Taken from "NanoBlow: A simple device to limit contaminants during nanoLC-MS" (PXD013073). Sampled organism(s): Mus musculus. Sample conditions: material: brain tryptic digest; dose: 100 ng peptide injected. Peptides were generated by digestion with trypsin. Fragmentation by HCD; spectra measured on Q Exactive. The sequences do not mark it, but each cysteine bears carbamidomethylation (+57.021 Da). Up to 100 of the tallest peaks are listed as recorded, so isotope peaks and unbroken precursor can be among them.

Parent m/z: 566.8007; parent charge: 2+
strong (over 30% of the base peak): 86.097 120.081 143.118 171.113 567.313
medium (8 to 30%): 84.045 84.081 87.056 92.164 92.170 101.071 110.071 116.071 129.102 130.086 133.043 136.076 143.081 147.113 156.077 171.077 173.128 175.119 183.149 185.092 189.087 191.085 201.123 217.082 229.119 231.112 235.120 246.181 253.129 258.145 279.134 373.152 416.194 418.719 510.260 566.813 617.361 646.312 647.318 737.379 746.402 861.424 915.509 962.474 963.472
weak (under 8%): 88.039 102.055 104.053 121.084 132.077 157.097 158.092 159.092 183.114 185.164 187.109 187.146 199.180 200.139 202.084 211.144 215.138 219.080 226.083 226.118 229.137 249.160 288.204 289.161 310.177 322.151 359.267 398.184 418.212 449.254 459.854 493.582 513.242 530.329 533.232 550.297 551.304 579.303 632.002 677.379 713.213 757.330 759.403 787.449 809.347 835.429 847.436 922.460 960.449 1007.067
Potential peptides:
  GLTDESEILR - firm, 99%
Molecular formula: C47H81N13O19
Mass error: +8.5 ppm
Measured neutral mass: 1131.587 Da
Order taken from the database: G1-L2, E7-I8
Marked peaks: imm E-H2O 84.045, imm L/I 86.097, imm D 88.039, imm E 102.055, a2 143.118, y1-NH3 158.092, b2 171.113, y1 175.119, y2 288.204, y4 530.329, y5 617.361, y6 746.402, y7 861.424, y8 962.474, y8 iso1 963.472